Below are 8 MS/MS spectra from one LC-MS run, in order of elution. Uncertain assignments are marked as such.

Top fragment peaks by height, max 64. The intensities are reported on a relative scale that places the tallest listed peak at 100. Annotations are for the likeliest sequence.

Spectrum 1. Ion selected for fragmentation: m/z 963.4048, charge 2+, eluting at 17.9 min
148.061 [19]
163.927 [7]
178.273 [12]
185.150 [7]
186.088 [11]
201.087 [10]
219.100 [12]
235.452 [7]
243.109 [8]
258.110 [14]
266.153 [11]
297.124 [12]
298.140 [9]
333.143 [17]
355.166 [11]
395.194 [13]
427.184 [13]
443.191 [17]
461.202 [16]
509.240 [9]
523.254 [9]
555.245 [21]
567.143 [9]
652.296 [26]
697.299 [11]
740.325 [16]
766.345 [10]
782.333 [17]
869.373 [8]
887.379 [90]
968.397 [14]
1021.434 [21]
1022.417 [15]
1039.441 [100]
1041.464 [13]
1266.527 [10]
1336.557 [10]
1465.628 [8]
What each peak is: 148.061 -> y1+ | 186.088 -> int(QG) | 201.087 -> y2-H2O+ | 219.100 -> y2+ | 243.109 -> int(QGG) | 258.110 -> b3+ | 266.153 -> int(PPA) | 298.140 -> int(PAE) | 333.143 -> y4+ | 355.166 -> b4+ | 395.194 -> int(PPAE) | 427.184 -> int(PEAE) | 443.191 -> y5-H2O+ | 461.202 -> y5+ | 509.240 -> int(PPAEN) | 523.254 -> b6+ | 555.245 -> int(PEAEQ) | 652.296 -> b7+ | 766.345 -> b8+ | 869.373 -> y9-H2O+ | 887.379 -> y9+ | 968.397 -> b10+ | 1021.434 -> b11-H2O+ | 1022.417 -> b11-NH3+ | 1039.441 -> b11+ | 1336.557 -> b14+ | 1465.628 -> b15+
Best match: AADPPAENSS[+27.9949]APEAEQGGAE, tentative; or AADPPAENS[+27.9949]SAPEAEQGGAE, tentative

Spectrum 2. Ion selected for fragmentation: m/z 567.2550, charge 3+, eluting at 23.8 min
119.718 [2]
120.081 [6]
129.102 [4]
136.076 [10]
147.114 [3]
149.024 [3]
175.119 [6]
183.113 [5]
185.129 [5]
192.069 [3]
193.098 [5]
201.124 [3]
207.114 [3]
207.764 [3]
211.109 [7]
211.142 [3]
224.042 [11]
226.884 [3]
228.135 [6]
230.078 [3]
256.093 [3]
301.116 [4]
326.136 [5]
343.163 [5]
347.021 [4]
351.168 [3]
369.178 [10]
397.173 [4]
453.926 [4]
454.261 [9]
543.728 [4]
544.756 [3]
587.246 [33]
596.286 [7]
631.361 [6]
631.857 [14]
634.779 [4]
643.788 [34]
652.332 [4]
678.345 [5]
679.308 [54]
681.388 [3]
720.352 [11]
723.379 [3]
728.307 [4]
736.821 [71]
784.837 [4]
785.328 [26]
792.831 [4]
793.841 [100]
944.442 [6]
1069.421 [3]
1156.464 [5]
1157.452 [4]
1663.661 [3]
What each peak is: 136.076 -> imm. Y | 175.119 -> y1+ | 183.113 -> int(LS-H2O) | 185.129 -> int(AL) | 201.124 -> int(LS) | 211.109 -> b2-NH3+ | 228.135 -> b2+ | 230.078 -> int(ND) | 301.116 -> int(NDA) | 326.136 -> b3-NH3+ | 343.163 -> b3+ | 397.173 -> b4-NH3+ | 543.728 -> y7++ | 587.246 -> y8++ | 634.779 -> y9-H2O++ | 643.788 -> y9++ | 679.308 -> y10++ | 728.307 -> y11-NH3++ | 736.821 -> y11++ | 784.837 -> y12-H2O++ | 785.328 -> y12-NH3++ | 793.841 -> y12++ | 1069.421 -> y7-NH3+ | 1156.464 -> y8-NH3+
Best match: INDALSC[+57.0215]E[+14.0157]YEC[+57.0215]RR, doubtful; or INDALSC[+57.0215]EYE[+14.0157]C[+57.0215]RR, doubtful; or INDALSC[+57.0215]EYEC[+57.0215]R[+14.0157]R, doubtful

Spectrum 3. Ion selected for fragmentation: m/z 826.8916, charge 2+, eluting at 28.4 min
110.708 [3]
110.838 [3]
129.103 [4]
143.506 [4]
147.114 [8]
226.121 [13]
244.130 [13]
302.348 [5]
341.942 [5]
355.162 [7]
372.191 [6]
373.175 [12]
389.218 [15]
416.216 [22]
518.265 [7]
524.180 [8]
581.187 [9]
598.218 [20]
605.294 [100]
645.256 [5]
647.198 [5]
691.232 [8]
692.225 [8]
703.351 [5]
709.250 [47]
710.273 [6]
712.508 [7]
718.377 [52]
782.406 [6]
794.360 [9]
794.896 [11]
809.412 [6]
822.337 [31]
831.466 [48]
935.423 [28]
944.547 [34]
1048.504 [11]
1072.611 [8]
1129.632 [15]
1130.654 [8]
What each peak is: 129.103 -> y1-H2O+ | 147.114 -> y1+ | 226.121 -> b2-H2O+ | 244.130 -> b2+ | 355.162 -> b3-H2O+ | 372.191 -> y3-NH3+ | 373.175 -> b3+ | 389.218 -> y3+ | 518.265 -> y4+ | 581.187 -> b5+ | 605.294 -> y5+ | 691.232 -> b6-H2O+ | 692.225 -> b6-NH3+ | 709.250 -> b6+ | 718.377 -> y6+ | 822.337 -> b7+ | 831.466 -> y7+ | 935.423 -> b8+ | 944.547 -> y8+ | 1048.504 -> b9+ | 1072.611 -> y9+ | 1129.632 -> y10+
Best match: DKEC[+47.9847]GQLLISENQK, fairly confident

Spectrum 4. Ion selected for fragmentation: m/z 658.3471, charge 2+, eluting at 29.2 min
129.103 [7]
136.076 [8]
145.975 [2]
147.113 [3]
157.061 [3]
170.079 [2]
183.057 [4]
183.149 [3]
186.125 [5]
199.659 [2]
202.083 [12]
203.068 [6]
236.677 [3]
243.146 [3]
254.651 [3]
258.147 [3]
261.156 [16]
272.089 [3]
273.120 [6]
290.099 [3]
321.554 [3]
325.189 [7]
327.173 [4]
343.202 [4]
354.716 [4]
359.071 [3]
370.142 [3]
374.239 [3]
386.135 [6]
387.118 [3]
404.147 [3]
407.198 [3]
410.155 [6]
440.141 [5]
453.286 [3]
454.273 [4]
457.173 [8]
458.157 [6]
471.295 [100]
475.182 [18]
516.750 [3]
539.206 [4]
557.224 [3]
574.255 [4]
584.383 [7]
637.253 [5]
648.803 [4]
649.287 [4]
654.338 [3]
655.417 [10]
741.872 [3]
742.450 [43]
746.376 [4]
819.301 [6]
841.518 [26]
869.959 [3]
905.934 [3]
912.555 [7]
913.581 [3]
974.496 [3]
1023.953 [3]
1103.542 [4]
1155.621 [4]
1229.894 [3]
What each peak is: 129.103 -> y1-H2O+ | 147.113 -> y1+ | 202.083 -> int(SN) | 203.068 -> b2+ | 243.146 -> y2-H2O+ | 258.147 -> int(AVS) | 261.156 -> y2+ | 272.089 -> b3-H2O+ | 273.120 -> int(SNA) | 290.099 -> b3+ | 325.189 -> int(PIN) | 374.239 -> y3+ | 386.135 -> b4-H2O+ | 387.118 -> b4-NH3+ | 404.147 -> b4+ | 453.286 -> y4-H2O+ | 454.273 -> y4-NH3+ | 457.173 -> b5-H2O+ | 458.157 -> b5-NH3+ | 471.295 -> y4+ | 475.182 -> b5+ | 557.224 -> b6-NH3+ | 574.255 -> b6+ | 584.383 -> y5+ | 655.417 -> y6+ | 742.450 -> y7+ | 841.518 -> y8+ | 912.555 -> y9+
Best match: SN[+0.9840]SNAVSAIPINK, confident

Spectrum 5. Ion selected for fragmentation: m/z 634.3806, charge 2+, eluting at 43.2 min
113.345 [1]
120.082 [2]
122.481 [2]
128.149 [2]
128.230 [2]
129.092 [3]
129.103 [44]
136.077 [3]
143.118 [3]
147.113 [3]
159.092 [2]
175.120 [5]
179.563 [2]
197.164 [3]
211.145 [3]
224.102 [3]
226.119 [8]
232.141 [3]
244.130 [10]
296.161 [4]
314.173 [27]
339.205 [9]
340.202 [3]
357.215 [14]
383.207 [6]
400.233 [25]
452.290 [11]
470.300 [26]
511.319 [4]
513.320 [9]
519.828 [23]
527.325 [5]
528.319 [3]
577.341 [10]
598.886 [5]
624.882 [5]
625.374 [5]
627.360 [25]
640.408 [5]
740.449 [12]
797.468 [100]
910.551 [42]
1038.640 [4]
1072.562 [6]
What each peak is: 175.120 -> y1+ | 211.145 -> int(LP) | 226.119 -> int(PAG) | 232.141 -> y2+ | 244.130 -> int(DK) | 339.205 -> b3-H2O+ | 357.215 -> b3+ | 383.207 -> y4-NH3+ | 400.233 -> y4+ | 452.290 -> b4-H2O+ | 470.300 -> b4+ | 511.319 -> y10-NH3++ | 513.320 -> y5+ | 519.828 -> y10++ | 527.325 -> b5+ | 577.341 -> y11++ | 624.882 -> prec-H2O++ | 625.374 -> prec-NH3++ | 627.360 -> y6+ | 640.408 -> b6+ | 740.449 -> y7+ | 797.468 -> y8+ | 910.551 -> y9+ | 1038.640 -> y10+
Best match: LDKIGLNLPAGR as its M+1 isotope, confident

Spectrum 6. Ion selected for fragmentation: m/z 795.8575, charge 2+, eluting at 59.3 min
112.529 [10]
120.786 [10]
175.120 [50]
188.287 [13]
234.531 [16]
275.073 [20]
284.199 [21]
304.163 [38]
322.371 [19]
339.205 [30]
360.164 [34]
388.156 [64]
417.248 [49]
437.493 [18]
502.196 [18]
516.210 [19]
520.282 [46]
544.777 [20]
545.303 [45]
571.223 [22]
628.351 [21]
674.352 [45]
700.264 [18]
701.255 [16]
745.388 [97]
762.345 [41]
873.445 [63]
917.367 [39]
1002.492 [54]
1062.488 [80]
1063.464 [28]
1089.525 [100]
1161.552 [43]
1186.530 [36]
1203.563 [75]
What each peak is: 175.120 -> y1+ | 275.073 -> b2+ | 304.163 -> y2+ | 360.164 -> a3+ | 388.156 -> b3+ | 417.248 -> y3+ | 502.196 -> b4+ | 545.303 -> y4+ | 571.223 -> b5-H2O+ | 674.352 -> y5+ | 700.264 -> b6-H2O+ | 701.255 -> b6-NH3+ | 745.388 -> y6+ | 873.445 -> y7+ | 917.367 -> b8+ | 1002.492 -> y8+ | 1089.525 -> y9+ | 1186.530 -> y10-NH3+ | 1203.563 -> y10+
Best match: [+27.9949]-MDLNSEQAEQLER, fairly confident

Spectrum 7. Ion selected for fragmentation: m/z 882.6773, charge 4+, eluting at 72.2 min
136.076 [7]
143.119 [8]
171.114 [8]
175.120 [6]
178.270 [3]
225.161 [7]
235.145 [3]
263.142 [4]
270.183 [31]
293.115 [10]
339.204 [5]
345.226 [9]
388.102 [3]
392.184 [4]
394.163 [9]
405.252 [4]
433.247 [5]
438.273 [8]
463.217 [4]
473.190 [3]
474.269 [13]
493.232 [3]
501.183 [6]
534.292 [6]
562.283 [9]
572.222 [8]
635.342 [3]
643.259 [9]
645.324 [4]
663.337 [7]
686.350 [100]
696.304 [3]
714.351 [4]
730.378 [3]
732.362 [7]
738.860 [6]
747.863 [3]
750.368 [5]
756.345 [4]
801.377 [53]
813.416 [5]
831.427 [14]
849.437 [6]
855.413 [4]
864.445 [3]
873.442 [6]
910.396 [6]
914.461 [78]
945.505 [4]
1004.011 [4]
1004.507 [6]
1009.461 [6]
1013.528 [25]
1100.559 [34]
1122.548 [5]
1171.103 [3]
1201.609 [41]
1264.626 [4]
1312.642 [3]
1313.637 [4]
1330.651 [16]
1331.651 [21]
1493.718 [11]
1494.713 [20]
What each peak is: no ion series assigned
Best match: no reliable match

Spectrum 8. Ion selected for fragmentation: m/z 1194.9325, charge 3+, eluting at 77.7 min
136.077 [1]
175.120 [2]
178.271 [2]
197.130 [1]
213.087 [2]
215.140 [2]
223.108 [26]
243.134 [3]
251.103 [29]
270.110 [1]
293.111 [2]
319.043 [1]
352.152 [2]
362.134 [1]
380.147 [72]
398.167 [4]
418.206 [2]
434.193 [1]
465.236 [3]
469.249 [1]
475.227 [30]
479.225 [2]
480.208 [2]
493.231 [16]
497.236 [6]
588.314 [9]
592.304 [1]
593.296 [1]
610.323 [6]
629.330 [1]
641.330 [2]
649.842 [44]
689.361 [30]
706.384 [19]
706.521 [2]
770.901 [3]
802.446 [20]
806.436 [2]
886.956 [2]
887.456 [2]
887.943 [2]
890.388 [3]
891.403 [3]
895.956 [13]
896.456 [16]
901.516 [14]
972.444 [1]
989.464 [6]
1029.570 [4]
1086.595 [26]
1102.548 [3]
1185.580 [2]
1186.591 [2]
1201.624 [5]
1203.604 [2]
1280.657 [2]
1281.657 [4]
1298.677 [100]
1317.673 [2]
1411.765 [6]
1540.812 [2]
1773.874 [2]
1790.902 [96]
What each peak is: 175.120 -> y1+ | 706.384 -> b13++ | 770.901 -> b14++ | 1411.765 -> b13+ | 1540.812 -> b14+
Best match: EDKPLSLSMPVITEEEENESLSGTEFTASKKR as its M+1 isotope, tentative

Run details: The material is from Homo sapiens. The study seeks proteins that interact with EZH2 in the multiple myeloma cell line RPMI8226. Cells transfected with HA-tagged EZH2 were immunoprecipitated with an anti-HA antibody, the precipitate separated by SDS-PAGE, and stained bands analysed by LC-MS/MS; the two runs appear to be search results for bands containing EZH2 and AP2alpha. The sample: strain: RPMI8226; material: myeloma cell line immunoprecipitate; genotype: transfected with HA-EZH2 plasmid; treatment: anti-HA immunoprecipitation (bait HA-EZH2); extract: anti-HA immunoprecipitate, SDS-PAGE gel band, trypsin digest. Proteolysis: trypsin. Recorded with HCD fragmentation (instrument: LTQ Orbitrap).